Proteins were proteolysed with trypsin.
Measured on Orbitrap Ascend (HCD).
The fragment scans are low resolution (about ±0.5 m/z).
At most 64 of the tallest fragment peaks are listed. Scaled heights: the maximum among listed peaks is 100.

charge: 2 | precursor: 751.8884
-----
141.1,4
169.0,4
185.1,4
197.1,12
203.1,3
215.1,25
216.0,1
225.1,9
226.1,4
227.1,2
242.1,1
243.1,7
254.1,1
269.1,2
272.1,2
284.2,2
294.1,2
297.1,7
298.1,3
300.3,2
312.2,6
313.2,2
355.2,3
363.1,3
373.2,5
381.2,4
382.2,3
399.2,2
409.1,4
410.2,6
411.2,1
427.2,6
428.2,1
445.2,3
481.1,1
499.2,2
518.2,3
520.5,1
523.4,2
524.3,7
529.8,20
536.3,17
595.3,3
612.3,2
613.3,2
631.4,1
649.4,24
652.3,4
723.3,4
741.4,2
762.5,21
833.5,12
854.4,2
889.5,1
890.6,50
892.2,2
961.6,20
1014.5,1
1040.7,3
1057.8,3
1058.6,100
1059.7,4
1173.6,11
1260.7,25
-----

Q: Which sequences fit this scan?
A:
#1 ELSDPAGAIIYTSR(+10)	99%

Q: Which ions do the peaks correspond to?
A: y1+ at 185.1, a2+ at 215.1, b2-H2O+ at 225.1, b2+ at 243.1, y2+ at 272.1, b3-H2O+ at 312.2, y3-H2O+ at 355.2, y3+ at 373.2, b4-H2O+ at 427.2, b4-H2O+ isotope at 428.2, b4+ at 445.2, y4-H2O+ at 518.2, b5-H2O+ at 524.3, y10++ at 529.8, y4+ at 536.3, b6-H2O+ at 595.3, b6+ at 613.3, y5+ at 649.4, b7-H2O+ at 652.3, b8-H2O+ at 723.3, y6+ at 762.5, y7+ at 833.5, b9+ at 854.4, y8+ at 890.6, y9+ at 961.6, y10-H2O+ at 1040.7, y10+ at 1058.6, y10+ isotope at 1059.7, y11+ at 1173.6, y12+ at 1260.7

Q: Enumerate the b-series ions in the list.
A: b2, b4, b6 and b9.

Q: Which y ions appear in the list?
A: y1, y2, y3, y4, y5, y6, y7, y8, y9, y10, y11 and y12.

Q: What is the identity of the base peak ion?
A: The identity of the m/z 1058.6 peak is y10+: the last 10 residues (PAGAIIYTSR), charge 1+.